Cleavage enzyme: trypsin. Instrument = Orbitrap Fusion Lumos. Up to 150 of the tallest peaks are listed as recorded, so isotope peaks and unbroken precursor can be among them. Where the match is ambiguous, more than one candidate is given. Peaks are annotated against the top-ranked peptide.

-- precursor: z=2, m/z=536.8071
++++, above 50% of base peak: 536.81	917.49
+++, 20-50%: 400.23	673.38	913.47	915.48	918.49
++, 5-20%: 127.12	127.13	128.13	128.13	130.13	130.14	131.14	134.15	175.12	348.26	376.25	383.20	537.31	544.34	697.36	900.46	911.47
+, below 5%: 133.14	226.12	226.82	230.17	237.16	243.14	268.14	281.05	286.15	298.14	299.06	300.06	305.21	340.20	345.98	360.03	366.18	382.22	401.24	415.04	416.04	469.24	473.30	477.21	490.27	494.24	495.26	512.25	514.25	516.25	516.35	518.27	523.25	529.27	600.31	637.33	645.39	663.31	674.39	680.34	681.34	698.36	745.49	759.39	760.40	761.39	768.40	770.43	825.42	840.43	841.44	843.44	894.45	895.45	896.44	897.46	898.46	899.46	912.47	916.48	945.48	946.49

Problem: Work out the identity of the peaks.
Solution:
mz,ion
175.12,y1
400.23,y3
529.27,y4
600.31,y5
697.36,y6
376.25,b1
473.30,b2
544.34,b3
673.38,b4
770.43,b5
286.15,y2-NH3
382.22,y3-H2O
383.20,y3-NH3
512.25,y4-NH3
680.34,y6-NH3
348.26,a1
516.35,a3
645.39,a4
536.81,p 2+
298.14,internal PAE
523.25,internal PAEPQ
305.21,tag ion
127.12,reporter
127.13,reporter
128.13,reporter
128.13,reporter
130.13,reporter
130.14,reporter
131.14,reporter
133.14,reporter
134.15,reporter
401.24,y3 iso1
537.31,p 2+ iso1
674.39,b4 iso1
681.34,y6-NH3 iso1
698.36,y6 iso1

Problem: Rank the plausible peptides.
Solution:
1. [TMTpro]-APAEPQR, 99%

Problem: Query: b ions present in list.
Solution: b1, b2, b3, b4 and b5.